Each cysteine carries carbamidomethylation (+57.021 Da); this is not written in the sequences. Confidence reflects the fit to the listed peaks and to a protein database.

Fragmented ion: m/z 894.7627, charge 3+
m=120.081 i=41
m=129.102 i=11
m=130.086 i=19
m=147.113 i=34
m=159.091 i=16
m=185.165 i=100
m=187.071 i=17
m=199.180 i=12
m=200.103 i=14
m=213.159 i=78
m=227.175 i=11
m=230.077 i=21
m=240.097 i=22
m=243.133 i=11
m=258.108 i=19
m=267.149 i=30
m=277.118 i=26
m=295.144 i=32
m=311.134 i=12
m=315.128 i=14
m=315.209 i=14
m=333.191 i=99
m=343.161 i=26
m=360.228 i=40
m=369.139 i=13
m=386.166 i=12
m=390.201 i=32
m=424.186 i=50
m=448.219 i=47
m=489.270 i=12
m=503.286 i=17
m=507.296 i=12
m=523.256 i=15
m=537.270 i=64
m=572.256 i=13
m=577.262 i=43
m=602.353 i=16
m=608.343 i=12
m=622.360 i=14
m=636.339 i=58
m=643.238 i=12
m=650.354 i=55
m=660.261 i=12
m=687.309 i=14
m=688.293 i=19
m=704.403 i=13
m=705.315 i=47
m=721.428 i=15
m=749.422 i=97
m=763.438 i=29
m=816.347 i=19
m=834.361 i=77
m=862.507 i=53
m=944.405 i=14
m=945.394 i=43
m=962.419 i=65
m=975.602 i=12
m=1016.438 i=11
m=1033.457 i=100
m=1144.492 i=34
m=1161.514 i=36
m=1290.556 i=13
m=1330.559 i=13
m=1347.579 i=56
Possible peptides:
#1 VIFFELILDNMGEQAQEQEDWK - confident
Modifications: none; Elemental formula: C121H180N28O39S; Calculated mass: 2681.2683 Da; Precursor error: -0.8 ppm; Share of listed intensity explained: 89%; Protein match: Transmembrane emp24 domain-containing protein 5 (TMED5, Q9Y3A6); Organism: Homo sapiens; Neutral mass: 2681.266 Da; Order taken from the database: V1-I2, L8-M11
Assigned peaks: 120.08 -> imm. F | 129.10 -> y1-H2O | 130.09 -> y1-NH3 | 147.11 -> y1 | 159.09 -> imm. W | 185.17 -> a2 | 187.07 -> internal GE | 199.18 -> internal LI-CO | 200.10 -> internal QA | 213.16 -> b2 | 227.18 -> internal LI | 230.08 -> internal DN | 240.10 -> internal EQ-H2O | 243.13 -> internal EL | 258.11 -> internal EQ | 267.15 -> internal FF-CO | 277.12 -> internal FE | 295.14 -> internal FF | 315.13 -> internal GEQ | 333.19 -> y2 | 343.16 -> internal LDN | 360.23 -> b3 | 386.17 -> internal QEQ | 390.20 -> internal FEL | 424.19 -> internal FFE | 448.22 -> y3 | 503.29 -> internal FELI | 507.30 -> b4 | 537.27 -> internal IFFE | 572.26 -> y9-H2O 2+ | 577.26 -> y4 | 608.34 -> a5 | 636.34 -> b5 | 687.31 -> y5-H2O | 688.29 -> y5-NH3 | 705.32 -> y5 | 721.43 -> a6 | 749.42 -> b6 | 816.35 -> y6-H2O | 834.36 -> y6 | 862.51 -> b7 | 944.41 -> y7-H2O | 945.39 -> y7-NH3 | 962.42 -> y7 | 1016.44 -> y8-NH3 | 1033.46 -> y8 | 1144.49 -> y9-NH3 | 1161.51 -> y9 | 1290.56 -> y10 | 1330.56 -> y11-NH3 | 1347.58 -> y11

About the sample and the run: organism=Homo sapiens. Digestion of the proteins employed trypsin. Note that fragmentation was by HCD.